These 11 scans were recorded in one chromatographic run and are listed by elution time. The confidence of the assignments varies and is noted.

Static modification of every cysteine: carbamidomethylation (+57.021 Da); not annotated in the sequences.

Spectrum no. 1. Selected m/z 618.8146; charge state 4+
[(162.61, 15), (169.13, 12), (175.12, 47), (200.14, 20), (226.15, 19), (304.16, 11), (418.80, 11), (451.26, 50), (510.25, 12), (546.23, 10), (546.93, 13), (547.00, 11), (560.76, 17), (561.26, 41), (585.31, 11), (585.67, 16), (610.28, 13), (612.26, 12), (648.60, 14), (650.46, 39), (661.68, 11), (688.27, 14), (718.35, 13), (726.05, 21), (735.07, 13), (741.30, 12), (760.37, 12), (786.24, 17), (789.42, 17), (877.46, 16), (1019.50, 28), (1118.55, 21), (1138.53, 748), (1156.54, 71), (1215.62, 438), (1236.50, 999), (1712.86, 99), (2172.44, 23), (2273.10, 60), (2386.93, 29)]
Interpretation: AKPKS[Phospho]PAPEASIPVETEVKEER
Match confidence: 90%
Not ruled out: none
What each peak is:
mz,ion
175.12,y1
304.16,y2
789.42,y6
1019.50,y8
510.25,y8^2+
1118.55,y9
1215.62,y10
1712.86,y15
2273.10,y20
200.14,b2
760.37,b7

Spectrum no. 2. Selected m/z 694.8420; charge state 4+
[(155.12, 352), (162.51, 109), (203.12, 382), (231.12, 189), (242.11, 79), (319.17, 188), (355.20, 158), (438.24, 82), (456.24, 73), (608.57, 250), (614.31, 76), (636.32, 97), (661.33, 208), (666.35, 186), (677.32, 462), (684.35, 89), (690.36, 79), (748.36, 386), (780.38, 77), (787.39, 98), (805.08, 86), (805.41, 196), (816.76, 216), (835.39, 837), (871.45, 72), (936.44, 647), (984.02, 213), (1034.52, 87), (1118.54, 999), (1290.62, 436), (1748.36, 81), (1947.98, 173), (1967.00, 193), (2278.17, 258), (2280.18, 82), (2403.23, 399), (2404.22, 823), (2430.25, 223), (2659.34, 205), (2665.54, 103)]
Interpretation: VMTS[Phospho]PLTPEKRPQINSHGSPTYQK
Match confidence: 80%
Not ruled out: VMT[Phospho]SPLTPEKRPQINSHGSPTYQK (prob. 10%)
What each peak is (top candidate):
mz,ion
438.24,y3
636.32,y5
780.38,y7
1118.54,y10
1967.00,y17
984.02,y17^2+
1034.52,y18^2+
2278.17,y20
231.12,b2
2404.22,b22-98
203.12,a2
242.11,int GSP
355.20,int PEK
456.24,int TPEK

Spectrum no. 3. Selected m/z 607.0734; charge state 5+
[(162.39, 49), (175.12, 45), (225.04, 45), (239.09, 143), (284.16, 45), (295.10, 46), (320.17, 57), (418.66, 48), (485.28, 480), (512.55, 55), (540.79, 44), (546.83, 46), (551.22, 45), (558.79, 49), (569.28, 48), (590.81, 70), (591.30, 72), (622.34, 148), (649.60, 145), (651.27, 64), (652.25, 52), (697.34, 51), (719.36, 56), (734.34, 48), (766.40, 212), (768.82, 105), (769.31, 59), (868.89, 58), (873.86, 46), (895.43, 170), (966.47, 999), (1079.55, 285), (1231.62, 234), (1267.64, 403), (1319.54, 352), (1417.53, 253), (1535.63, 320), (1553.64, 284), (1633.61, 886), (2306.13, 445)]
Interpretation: YRPS[Phospho]SEHHNDNFSLSTIAEGSHPNVR
Match confidence: 55%
Not ruled out: YRPSS[Phospho]EHHNDNFSLSTIAEGSHPNVR (prob. 40%)
What each peak is (top candidate):
mz,ion
175.12,y1
485.28,y4
622.34,y5
766.40,y7
895.43,y8
966.47,y9
1079.55,y10
590.81,y11^2+
1267.64,y12
320.17,b2
652.25,b10^2+
1417.53,b11
551.22,b13^3+
1319.54,b11-98
1553.64,b13-98
1633.61,b13-18
873.86,b14-18^2+

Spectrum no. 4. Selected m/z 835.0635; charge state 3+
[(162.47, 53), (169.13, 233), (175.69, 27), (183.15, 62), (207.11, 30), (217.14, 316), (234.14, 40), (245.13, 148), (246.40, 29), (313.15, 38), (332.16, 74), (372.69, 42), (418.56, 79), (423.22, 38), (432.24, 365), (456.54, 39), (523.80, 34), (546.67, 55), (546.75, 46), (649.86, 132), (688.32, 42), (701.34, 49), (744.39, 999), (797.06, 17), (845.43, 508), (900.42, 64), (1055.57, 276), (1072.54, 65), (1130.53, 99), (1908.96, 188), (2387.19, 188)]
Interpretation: IMSFTQDKTQTS[Phospho]PITPSQPTSK
Match confidence: 70%
Not ruled out: IMSFTQDKTQT[Phospho]SPITPSQPTSK (prob. 10%); IMSFTQDKT[Phospho]QTSPITPSQPTSK (prob. 5%)
What each peak is (top candidate):
mz,ion
234.14,y2
432.24,y4
744.39,y7
372.69,y7^2+
845.43,y8
423.22,y8^2+
1055.57,y10
245.13,b2
332.16,b3
217.14,a2
313.15,int PSQ

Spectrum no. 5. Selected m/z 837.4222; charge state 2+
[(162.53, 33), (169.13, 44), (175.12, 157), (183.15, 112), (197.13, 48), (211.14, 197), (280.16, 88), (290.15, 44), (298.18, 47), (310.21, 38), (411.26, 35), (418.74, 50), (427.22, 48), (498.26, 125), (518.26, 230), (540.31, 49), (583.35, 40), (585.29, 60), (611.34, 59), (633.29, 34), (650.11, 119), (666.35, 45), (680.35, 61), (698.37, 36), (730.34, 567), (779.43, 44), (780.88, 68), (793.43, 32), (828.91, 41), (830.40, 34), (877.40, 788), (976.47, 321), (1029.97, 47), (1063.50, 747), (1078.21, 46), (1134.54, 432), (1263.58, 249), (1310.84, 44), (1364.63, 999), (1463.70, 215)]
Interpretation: IPSELAPHSKVY[Phospho]PR
Match confidence: 98%
Not ruled out: none
What each peak is:
mz,ion
175.12,y1
1063.50,y8
1134.54,y9
1463.70,y12
780.88,y13^2+
211.14,b2
298.18,b3
427.22,b4
540.31,b5
611.34,b6
280.16,b3-18
183.15,a2
828.91,precursor-17^2+
498.26,int PSELA

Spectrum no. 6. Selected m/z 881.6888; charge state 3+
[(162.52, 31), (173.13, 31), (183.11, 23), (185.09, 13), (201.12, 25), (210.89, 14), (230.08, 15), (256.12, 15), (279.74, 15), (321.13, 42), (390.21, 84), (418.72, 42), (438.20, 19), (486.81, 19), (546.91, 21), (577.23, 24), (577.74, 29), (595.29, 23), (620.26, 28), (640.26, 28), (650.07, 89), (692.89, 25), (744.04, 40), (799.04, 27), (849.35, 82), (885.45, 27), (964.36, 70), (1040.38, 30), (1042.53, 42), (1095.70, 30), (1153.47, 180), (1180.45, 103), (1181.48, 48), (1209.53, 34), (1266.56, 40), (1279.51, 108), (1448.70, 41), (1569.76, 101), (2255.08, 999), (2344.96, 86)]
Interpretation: LSAEDGGHEEQLVS[Phospho]FDNDDDWGK
Match confidence: 90%
Not ruled out: none
What each peak is:
mz,ion
390.21,y3
620.26,y5
849.35,y7
964.36,y8
201.12,b2
1153.47,b11
1266.56,b12
1180.45,y10-98
1279.51,y11-98
640.26,y11-98^2+
2344.96,y21-98
183.11,b2-18
173.13,a2
230.08,int DGG

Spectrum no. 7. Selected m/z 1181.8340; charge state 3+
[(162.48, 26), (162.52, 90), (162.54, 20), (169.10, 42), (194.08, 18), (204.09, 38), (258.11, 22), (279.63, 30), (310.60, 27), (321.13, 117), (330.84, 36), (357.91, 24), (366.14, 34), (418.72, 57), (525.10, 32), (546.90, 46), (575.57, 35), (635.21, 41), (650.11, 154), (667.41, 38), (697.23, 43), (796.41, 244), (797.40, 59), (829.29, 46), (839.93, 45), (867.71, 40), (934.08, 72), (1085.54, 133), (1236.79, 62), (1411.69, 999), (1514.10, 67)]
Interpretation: NVAWS[Phospho]SSGQSS[Phospho]CPDLEPAVPASASTTPGGSSVHR
Match confidence: 5%
Not ruled out: NVAWS[Phospho]SSGQS[Phospho]SCPDLEPAVPASASTTPGGSSVHR (prob. 5%); NVAWS[Phospho]S[Phospho]SGQSSCPDLEPAVPASASTTPGGSSVHR (prob. 5%); NVAWSS[Phospho]SGQSS[Phospho]CPDLEPAVPASASTTPGGSSVHR (prob. 5%)
What each peak is (top candidate):
mz,ion
796.41,y8
1085.54,y11
1411.69,y15
839.93,y18^2+
169.10,int PA

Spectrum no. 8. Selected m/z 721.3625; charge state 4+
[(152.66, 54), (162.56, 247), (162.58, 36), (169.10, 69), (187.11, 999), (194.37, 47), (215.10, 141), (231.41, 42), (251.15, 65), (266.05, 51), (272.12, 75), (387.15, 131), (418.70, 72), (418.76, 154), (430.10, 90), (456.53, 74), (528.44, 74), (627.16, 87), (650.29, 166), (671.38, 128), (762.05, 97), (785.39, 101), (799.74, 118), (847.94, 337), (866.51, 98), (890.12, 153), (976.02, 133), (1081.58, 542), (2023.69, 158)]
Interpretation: DVGDVLDAFKEPEEEKPALEPEVAQK
Match confidence: 90%
Not ruled out: none
What each peak is:
mz,ion
671.38,y6
1081.58,y10
976.02,y17^2+
762.05,y20^3+
799.74,y21^3+
890.12,y24^3+
215.10,b2
272.12,b3
387.15,b4
187.11,a2
169.10,int PA

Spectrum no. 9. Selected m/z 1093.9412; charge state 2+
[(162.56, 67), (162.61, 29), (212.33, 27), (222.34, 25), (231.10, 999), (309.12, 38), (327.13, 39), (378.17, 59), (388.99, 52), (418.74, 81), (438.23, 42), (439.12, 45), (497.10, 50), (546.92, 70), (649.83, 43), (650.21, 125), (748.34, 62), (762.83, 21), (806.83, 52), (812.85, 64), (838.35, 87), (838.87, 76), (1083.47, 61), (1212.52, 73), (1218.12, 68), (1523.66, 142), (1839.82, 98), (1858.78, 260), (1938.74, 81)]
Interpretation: [Gln->pyro-Glu]-QSQPSTAREDELS[Phospho]ETSFPD
Match confidence: 80%
Not ruled out: [Gln->pyro-Glu]-QSQPSTAREDELSETS[Phospho]FPD (prob. 5%)
What each peak is (top candidate):
mz,ion
231.10,y2
378.17,y3
327.13,b3
1083.47,b10
1212.52,b11
309.12,b3-18
1523.66,b14-98
812.85,b15-98^2+

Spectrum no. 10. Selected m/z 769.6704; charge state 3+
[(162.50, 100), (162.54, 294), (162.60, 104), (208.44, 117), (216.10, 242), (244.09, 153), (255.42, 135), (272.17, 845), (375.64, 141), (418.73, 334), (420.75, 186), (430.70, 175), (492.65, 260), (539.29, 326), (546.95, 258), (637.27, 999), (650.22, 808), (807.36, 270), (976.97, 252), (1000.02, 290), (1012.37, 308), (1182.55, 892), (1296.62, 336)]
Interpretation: NEESPHIVEFLMEDPST[Phospho]PR
Match confidence: 80%
Not ruled out: NEESPHIVEFLMEDPS[Phospho]TPR (prob. 10%)
What each peak is (top candidate):
mz,ion
272.17,y2
637.27,y5
1012.37,y8
244.09,b2
807.36,b7
1182.55,b10
539.29,y5-98
216.10,a2

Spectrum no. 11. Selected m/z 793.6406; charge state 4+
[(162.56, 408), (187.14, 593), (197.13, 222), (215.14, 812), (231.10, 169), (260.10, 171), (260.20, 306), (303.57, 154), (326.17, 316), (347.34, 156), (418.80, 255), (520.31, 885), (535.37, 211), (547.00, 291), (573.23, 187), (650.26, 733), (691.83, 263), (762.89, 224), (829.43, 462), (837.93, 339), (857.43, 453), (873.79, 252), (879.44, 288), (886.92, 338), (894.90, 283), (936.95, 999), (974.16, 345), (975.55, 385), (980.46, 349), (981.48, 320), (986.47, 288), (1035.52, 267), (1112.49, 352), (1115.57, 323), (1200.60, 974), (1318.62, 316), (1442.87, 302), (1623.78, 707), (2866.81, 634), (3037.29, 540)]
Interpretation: ITELDKELEEVTMQLQDT[Phospho]PEKTPYIK
Match confidence: 80%
Not ruled out: ITELDKELEEVT[Phospho]MQLQDTPEKTPYIK (prob. 5%)
What each peak is (top candidate):
mz,ion
260.20,y2
520.31,y4
975.55,y8
936.95,y15^2+
986.47,y16^2+
215.14,b2
829.43,b7
1200.60,b10
691.83,y11-17^2+
1623.78,y13-17
197.13,b2-18
326.17,b3-18
187.14,a2
231.10,int TE
260.10,int MQ

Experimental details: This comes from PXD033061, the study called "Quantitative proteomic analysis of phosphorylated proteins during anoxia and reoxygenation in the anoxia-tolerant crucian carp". The origin of the sample is Carassius carassius. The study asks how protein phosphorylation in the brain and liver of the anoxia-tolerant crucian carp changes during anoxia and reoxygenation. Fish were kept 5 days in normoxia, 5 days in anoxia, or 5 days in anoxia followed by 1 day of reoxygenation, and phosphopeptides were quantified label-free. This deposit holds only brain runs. Conditions of this sample: material: brain; extract: phosphopeptides (TiO2 enrichment). Digestion was done with trypsin. MS used: Q Exactive.